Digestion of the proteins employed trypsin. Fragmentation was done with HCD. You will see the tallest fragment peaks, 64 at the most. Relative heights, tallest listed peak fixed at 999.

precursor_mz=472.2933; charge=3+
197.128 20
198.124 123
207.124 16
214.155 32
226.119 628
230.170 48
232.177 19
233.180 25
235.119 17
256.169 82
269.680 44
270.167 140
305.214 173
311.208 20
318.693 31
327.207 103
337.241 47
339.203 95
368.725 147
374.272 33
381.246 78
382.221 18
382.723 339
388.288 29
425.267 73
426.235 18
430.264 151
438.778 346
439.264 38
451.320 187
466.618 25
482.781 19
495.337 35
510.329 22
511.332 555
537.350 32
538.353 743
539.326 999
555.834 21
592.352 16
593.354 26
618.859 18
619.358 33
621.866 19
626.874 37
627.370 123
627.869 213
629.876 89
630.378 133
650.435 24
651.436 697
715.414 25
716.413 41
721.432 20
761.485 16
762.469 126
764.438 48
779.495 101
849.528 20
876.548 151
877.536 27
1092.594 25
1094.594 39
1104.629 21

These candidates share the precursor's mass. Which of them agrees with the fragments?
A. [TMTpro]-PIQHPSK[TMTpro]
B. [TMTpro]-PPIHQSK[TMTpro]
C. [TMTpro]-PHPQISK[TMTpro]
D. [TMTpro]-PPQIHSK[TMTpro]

Best fit: C

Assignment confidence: 95%
Peaks accounted for: 198.124 = internal-PQ-CO | 207.124 = internal-HP-CO | 226.119 = internal-PQ | 235.119 = internal-HP | 269.680 = y2^2 | 270.167 = b2^2 | 305.214 = intact tag | 318.693 = b3^2 | 339.203 = internal-PQI | 374.272 = a1 | 381.246 = y4-H2O^2 | 382.723 = b4^2 | 426.235 = internal-PQIS | 438.778 = y5^2 | 439.264 = b5^2 | 451.320 = y1 | 466.618 = p-NH3^3 | 482.781 = b6^2 | 511.332 = a2 | 538.353 = y2 | 539.326 = b2 | 651.436 = y3 | 761.485 = y4-H2O | 762.469 = y4-NH3 | 764.438 = b4 | 779.495 = y4 | 876.548 = y5